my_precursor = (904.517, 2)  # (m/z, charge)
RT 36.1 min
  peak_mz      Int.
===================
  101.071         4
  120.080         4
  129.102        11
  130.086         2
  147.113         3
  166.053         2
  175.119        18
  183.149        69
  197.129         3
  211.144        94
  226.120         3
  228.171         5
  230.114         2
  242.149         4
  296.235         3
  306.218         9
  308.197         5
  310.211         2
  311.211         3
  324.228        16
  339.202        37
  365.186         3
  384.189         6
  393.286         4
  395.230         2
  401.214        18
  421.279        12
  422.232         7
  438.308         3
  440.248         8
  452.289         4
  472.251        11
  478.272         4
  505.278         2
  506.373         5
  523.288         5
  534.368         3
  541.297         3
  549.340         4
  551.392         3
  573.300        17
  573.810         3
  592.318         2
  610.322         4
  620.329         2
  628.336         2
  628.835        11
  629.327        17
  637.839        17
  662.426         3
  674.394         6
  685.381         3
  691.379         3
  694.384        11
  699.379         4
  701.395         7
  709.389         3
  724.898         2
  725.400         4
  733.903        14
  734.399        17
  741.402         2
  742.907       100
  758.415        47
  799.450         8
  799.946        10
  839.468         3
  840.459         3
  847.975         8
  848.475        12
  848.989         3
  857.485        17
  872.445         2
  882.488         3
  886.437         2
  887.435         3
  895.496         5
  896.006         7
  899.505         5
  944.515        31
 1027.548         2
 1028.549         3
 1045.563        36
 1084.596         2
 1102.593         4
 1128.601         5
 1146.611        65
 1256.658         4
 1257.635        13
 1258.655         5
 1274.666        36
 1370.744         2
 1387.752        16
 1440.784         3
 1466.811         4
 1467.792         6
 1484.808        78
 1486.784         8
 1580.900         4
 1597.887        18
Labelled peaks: 175.119: y(1) +R, 401.214: y(3) +PE, 472.251: y(4) +A, 573.300: y(5) +T, 701.395: y(6) +K, 758.415: y(7) +G, 857.485: y(8) +V, 944.515: y(9) +S, 1045.563: y(10) +T, 523.288: y(10)(2+), 1146.611: y(11) +T, 573.810: y(11)(2+), 1274.666: y(12) +Q, 637.839: y(12)(2+), 1387.752: y(13) +L, 694.384: y(13)(2+), 1484.808: y(14) +P, 742.907: y(14)(2+), 1597.887: y(15) +L, 799.450: y(15)(2+), 847.975: y(16)(2+) +P, 211.144: b(2) +LP, 324.228: b(3) +L, 421.279: b(4) +P, 534.368: b(5) +L, 662.426: b(6) +Q, 384.189: y(3)-NH3, 839.468: y(8)-H2O, 840.459: y(8)-NH3, 1027.548: y(10)-H2O, 1128.601: y(11)-H2O, 1256.658: y(12)-H2O, 1257.635: y(12)-NH3, 628.835: y(12)-H2O(2+), 629.327: y(12)-NH3(2+), 685.381: y(13)-H2O(2+), 1467.792: y(14)-NH3, 733.903: y(14)-H2O(2+), 734.399: y(14)-NH3(2+), 306.218: b(3)-H2O, 183.149: a(2), 296.235: a(3), 393.286: a(4), 506.373: a(5), 896.006: prec-NH3(2+), 230.114: int. QT, 242.149: int. LQ, 308.197: int. PLP, 339.202: int. PLQ, 440.248: int. PLQT, 452.289: int. LPLQ, 541.297: int. PLQTT, 549.340: int. PLPLQ, 101.071: immonium Q, 799.946: y(15)(2+) isotope, 848.475: y(16)(2+) isotope, 1028.549: y(10)-H2O isotope
Peptide call: LPLPLQTTSVGKTAPER
Posterior probability: 0.99
Modified residues: none | Elemental formula: C80H138N22O25 | Calculated monoisotopic mass: 1807.0203 Da | Intensity explained: 87% | Bonds covered: 15 of 16 | Precursor neutral mass: 1807.019 Da | Order taken from the database: P15-E16

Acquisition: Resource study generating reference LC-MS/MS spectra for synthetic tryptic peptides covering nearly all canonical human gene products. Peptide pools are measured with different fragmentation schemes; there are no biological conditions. Experimental condition: run type: standard. The technique used to fragment the peptides was HCD. Origin: chemical peptide synthesis.